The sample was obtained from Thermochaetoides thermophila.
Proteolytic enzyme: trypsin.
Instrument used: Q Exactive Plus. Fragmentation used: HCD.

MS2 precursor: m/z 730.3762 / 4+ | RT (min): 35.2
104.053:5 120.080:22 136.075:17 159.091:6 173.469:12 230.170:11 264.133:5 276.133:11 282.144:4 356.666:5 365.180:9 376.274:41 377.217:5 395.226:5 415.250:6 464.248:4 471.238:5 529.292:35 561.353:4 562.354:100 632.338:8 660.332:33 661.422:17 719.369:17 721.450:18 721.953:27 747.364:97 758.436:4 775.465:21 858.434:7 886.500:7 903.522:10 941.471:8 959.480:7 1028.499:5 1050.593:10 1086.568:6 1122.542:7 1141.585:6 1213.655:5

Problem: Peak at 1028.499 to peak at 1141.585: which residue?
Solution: Gap: 113.086 | Match: leucine or isoleucine (L/I) | Residue mass: 113.084

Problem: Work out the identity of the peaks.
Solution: 376.274 y1 +K(tmt) | 562.354 y2 +W | 661.422 y3 +V | 775.465 y4 +N | 903.522 y5 +Q | 1050.593 y6 +F | 1213.655 y7 +Y | 1086.568 y16^2 | 415.250 b2 +(tmt)-GQ | 529.292 b3 +N | 660.332 b4 +M | 747.364 b5 +S | 941.471 b7 +PP | 1028.499 b8 +S | 1141.585 b9 +L | 758.436 y4-NH3 | 886.500 y5-NH3 | 632.338 a4 | 719.369 a5 | 264.133 int. SPP-H2O | 276.133 int. FQ | 282.144 int. SPP | 395.226 int. PPSL | 104.053 imm M | 120.080 imm F | 136.075 imm Y | 159.091 imm W | 230.170 intact tag

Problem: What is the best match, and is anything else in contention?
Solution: (tmt)-GQNMSPPSLSTFQTYFQNVWK(tmt) (confidence 99%)

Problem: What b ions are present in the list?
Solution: b2, b3, b4, b5, b7, b8 and b9.

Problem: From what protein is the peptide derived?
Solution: ATP synthase-like protein (CTHT_0058350, G0SCT4, Chaetomium thermophilum), residues 119 to 139.

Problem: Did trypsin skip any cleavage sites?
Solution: Count: 0.

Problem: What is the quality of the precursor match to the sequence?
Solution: The error is -2.8 ppm, given a calculated m/z of 730.3782.